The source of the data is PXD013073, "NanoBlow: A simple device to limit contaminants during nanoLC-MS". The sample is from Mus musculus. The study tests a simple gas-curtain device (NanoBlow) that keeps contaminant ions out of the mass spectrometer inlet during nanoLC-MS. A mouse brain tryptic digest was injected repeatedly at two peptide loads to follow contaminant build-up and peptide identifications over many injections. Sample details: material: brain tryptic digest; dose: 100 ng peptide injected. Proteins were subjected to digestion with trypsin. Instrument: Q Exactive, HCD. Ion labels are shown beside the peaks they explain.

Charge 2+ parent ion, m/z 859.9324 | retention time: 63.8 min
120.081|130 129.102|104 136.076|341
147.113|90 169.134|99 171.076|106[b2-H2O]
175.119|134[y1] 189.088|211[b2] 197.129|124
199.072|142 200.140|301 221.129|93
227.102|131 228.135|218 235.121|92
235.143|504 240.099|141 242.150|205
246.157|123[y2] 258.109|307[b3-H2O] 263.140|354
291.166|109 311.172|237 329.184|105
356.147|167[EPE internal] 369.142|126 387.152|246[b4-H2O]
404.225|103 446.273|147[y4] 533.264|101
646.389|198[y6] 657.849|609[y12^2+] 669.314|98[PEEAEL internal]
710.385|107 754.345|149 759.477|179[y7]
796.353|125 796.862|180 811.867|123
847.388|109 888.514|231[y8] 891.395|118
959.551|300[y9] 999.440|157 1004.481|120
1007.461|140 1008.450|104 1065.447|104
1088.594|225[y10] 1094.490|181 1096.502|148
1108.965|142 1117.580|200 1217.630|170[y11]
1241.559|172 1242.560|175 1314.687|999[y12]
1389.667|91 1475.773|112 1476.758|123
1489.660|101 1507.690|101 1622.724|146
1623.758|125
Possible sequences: {"STSEPEEAELSLSLAR": "99%"}
Chemical formula: C71H119N19O30
Monoisotopic mass: 1717.8370 Da
Error: +7.7 ppm
Share of listed intensity explained: 38%
Bond coverage: 11 of 15
Species: Mus musculus
Measured neutral mass: 1717.850 Da
Order taken from the database: S1-T2, S3-E4, S11-L12, S13-L14